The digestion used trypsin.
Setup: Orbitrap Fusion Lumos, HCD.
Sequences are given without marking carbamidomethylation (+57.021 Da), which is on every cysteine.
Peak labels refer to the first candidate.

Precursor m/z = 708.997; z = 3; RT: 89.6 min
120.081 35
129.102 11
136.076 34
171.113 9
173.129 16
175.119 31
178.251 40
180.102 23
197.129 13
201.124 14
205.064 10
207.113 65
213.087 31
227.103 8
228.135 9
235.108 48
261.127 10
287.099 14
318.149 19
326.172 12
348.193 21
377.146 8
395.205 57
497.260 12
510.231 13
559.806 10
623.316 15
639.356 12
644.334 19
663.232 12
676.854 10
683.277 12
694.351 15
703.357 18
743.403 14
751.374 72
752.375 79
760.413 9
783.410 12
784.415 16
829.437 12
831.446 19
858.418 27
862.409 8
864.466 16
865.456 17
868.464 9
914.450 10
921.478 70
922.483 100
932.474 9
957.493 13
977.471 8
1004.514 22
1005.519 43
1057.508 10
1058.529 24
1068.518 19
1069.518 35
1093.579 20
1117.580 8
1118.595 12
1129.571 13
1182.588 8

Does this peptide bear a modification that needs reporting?
No, there is none to report.

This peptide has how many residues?
19 residues long.

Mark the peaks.
175.119 y1 +R; 497.260 y4 +GHQ; 644.334 y5 +F; 743.403 y6 +V; 858.418 y7 +D; 957.493 y8 +V; 1058.529 y9 +T; 1129.571 y10 +A; 287.099 b3 +DGN; 1182.588 y11-H2O; 120.081 immonium F; 136.076 immonium Y

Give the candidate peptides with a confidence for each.
DGNYVFNDAATVDVFGHQR
Match confidence: confident, 99%
Close rivals: none in contention
Probable second peptide in the scan: SFIM[Oxidation]GLGALDGYR (2+), giving 235.108 b2; 348.193 b3; 395.205 y3; 510.231 y4; 623.316 y5; 694.351 y6; 751.374 y7; 921.478 y9; 1068.518 y10